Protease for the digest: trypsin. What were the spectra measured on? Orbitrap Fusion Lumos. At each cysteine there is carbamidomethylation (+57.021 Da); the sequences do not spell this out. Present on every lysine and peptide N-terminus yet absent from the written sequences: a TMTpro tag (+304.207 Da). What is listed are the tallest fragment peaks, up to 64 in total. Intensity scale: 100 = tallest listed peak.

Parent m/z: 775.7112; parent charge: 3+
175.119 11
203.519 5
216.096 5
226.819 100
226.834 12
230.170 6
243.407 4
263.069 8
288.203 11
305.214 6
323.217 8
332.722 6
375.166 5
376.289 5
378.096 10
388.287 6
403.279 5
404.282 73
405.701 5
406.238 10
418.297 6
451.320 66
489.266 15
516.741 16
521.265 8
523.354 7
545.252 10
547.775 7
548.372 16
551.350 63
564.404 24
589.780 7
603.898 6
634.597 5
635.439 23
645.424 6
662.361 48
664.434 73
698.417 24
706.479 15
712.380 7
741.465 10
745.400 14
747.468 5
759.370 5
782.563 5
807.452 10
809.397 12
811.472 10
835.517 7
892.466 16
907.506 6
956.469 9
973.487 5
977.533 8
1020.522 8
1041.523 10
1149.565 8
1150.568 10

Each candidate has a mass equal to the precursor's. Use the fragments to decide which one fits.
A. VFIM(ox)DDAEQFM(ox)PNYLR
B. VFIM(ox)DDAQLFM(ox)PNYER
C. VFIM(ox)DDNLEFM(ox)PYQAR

VFIM(ox)DDAEQFM(ox)PNYLR, choice A. Matches among the b and y ions: 10 for A, 6 for B and 6 for C.

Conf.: 99%
Assigned peaks: y1 at 175.119; y2 at 288.203; y5 at 662.361; y6 at 809.397; y7 at 956.469; b1 at 404.282; b2 at 551.350; b3 at 664.434; b4 at 811.472; b6 at 1041.523; y6-CH4SO at 745.400; y7-CH4SO at 892.466; y8-CH4SO at 1020.522; y9-CH4SO at 1149.565; b4-CH4SO at 747.468; a1 at 376.289; a2 at 523.354; int. PNY at 375.166; int. M(ox)DD at 378.096; tag ion at 305.214; y9-CH4SO M+1 at 1150.568